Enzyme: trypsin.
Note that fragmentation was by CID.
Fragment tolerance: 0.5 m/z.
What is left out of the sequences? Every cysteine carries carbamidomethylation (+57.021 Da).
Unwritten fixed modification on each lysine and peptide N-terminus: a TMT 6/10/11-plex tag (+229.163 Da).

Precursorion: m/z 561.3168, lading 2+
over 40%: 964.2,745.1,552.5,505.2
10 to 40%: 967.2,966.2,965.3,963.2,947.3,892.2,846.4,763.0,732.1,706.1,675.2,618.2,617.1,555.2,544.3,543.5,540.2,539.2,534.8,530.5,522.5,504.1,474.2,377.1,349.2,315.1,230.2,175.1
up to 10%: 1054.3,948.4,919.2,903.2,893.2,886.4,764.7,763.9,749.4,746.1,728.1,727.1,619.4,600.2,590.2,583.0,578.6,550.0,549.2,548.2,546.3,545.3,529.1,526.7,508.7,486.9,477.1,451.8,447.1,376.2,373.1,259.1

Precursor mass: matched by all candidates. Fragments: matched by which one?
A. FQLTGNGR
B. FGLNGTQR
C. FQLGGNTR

Choice C (FQLGGNTR). Tally of matched b and y ions: 9 for A, 5 for B and 13 for C.

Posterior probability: 99%
Explained peaks: {"y1": 175.1, "y4": 447.1, "y5": 504.1, "y6": 617.1, "y7": 745.1, "b1": 377.1, "b2": 505.2, "b3": 618.2, "b4": 675.2, "b5": 732.1, "b6": 846.4, "b7": 947.3, "y2-NH3": 259.1, "y7-H2O": 727.1, "a1": 349.2, "a2": 477.1, "a3": 590.2, "parent-H2O^2": 552.5, "b3 M+1": 619.4, "y7 M+1": 746.1, "b7 M+1": 948.4}